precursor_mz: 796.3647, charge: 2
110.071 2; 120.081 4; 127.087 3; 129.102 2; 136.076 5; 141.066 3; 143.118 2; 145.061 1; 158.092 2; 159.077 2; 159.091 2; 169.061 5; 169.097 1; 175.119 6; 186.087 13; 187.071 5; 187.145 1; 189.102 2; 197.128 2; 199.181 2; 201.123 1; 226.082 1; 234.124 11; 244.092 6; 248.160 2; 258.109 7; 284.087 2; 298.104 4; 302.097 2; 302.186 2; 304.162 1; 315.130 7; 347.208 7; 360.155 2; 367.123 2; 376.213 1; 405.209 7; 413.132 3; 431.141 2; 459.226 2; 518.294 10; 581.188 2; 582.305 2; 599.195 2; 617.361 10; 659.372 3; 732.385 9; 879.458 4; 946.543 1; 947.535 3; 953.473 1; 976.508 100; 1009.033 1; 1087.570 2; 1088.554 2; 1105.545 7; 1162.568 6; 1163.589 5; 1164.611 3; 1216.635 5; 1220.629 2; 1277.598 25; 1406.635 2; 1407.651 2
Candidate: ANEN[+0.9840]GEPFDVLTER (secure)
Modified residues: deamidation on N4; Molecular formula: C67H102N18O27; Theoretical neutral mass: 1590.7162 Da; Precursor error: -0.8 ppm; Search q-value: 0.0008; Species: Pseudomonas aeruginosa; Neutral mass: 1590.715 Da
Peaks accounted for:
* 120.081 = F immonium
* 158.092 = a(2)
* 159.077 = internal GE-CO
* 169.061 = b(2)-NH3
* 175.119 = y(1)
* 186.087 = b(2)
* 187.071 = internal GE
* 226.082 = internal NE-H2O
* 244.092 = internal NE
* 284.087 = internal EN[+0.9840]G-H2O
* 298.104 = b(3)-NH3
* 302.097 = internal EN[+0.9840]G
* 304.162 = y(2)
* 315.130 = b(3)
* 360.155 = internal PFD
* 405.209 = y(3)
* 413.132 = b(4)-NH3
* 431.141 = internal EN[+0.9840]GE
* 459.226 = internal PFDV
* 518.294 = y(4)
* 599.195 = b(6)-NH3
* 617.361 = y(5)
* 732.385 = y(6)
* 879.458 = y(7)
* 976.508 = y(8)
* 1105.545 = y(9)
* 1162.568 = y(10)
* 1277.598 = y(11)
* 1406.635 = y(12)
* 1407.651 = y(12) isotope

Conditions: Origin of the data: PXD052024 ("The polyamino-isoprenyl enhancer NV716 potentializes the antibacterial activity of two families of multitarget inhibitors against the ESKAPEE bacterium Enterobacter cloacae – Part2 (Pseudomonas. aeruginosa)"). Species: Pseudomonas aeruginosa BWHPSA046. Conditions of this sample: strain: PAO1; material: total cell lysate; extract: streptavidin enrichment of desthiobiotin-clicked proteins. Protein digestion was performed with trypsin. Data were collected on Q Exactive Plus. Fragments with a clear isotope pattern were recalculated as singly charged ions.